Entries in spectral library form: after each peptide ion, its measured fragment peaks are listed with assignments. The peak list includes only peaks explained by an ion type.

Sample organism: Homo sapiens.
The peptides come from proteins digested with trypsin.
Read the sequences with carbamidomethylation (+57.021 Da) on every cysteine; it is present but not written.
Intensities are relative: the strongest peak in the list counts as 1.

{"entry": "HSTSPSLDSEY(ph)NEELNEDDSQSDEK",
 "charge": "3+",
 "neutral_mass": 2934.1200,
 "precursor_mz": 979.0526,
 "peaks": [[2935.135, 1.00, "parent"], [2457.917, 0.09, "b21"], [2012.769, 0.18, "b17"], [1279.527, 0.29, "y11"], [1166.446, 0.29, "y10"], [1055.893, 0.05, "y17^2"], [1052.401, 0.12, "y9"], [947.847, 0.06, "y15^2"], [923.353, 0.10, "y8"], [829.310, 0.10, "b14^2 M+1"], [828.807, 0.07, "b14^2"], [825.372, 0.09, "b8"], [764.289, 0.12, "b13^2"], [693.307, 0.12, "y6"], [606.274, 0.10, "y5"], [574.724, 0.05, "y10-H2O^2"], [478.212, 0.05, "y4"], [413.185, 0.06, "b4"], [391.183, 0.04, "y3"]]}
ID confidence: 95%

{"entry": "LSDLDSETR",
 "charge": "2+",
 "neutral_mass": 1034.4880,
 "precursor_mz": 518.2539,
 "peaks": [[922.412, 1.00, "y8"], [905.397, 0.03, "y8-NH3"], [835.381, 0.94, "y7"], [817.375, 0.07, "y7-H2O"], [720.356, 0.59, "y6"], [702.339, 0.06, "y6-H2O"], [607.268, 0.39, "y5"], [589.256, 0.10, "y5-H2O"], [492.240, 0.27, "y4"], [433.154, 0.08, "int DSET"], [276.162, 0.11, "y2"]]}
ID confidence: 99%

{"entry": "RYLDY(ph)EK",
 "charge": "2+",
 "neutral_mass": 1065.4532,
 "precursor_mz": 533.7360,
 "peaks": [[920.359, 0.92, "b6"], [910.360, 0.06, "y6"], [892.365, 0.28, "a6"], [791.318, 0.57, "b5"], [634.216, 0.08, "y4"], [548.287, 1.00, "b4"], [531.258, 0.10, "b4-NH3"], [519.189, 0.25, "y3"], [484.750, 0.04, "parent-H3PO4^2"], [433.256, 0.07, "b3"]]}
ID confidence: 99%